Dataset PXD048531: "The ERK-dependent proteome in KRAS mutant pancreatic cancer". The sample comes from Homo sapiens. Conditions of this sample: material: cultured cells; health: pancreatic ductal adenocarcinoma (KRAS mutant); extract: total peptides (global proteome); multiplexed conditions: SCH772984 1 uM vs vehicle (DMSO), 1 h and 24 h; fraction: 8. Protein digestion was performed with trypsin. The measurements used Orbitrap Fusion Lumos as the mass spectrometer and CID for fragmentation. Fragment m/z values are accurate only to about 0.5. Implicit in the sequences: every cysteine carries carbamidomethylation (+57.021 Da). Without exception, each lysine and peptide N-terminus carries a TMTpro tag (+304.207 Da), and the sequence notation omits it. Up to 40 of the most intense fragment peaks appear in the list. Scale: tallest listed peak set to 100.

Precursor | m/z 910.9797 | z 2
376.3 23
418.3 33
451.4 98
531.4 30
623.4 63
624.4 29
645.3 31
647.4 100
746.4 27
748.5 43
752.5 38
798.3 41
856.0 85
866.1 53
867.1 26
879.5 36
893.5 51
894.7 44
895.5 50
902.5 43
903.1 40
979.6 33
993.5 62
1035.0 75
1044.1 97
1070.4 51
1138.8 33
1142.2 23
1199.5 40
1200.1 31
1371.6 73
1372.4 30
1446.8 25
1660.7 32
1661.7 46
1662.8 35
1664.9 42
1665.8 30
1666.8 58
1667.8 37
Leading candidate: ACFCLLEGDK [probable, 90%]
Elemental formula: C67[13C]14H131N15[15N]4O23S2
Explained intensity: 16%
Bond coverage: 5 of 9
Protein: RNA polymerase-associated protein CTR9 homolog (CTR9, Q6PD62)
Position in protein: 135-144
Observed mass: 1819.945 Da
Stretches of unproven order: C2-F3, C4-L6, G8-D9
Interpreted peaks:
- 451.4: y1
- 623.4: y3
- 752.5: y4
- 1138.8: y7
- 624.4: y3 isotope
- 376.3: b1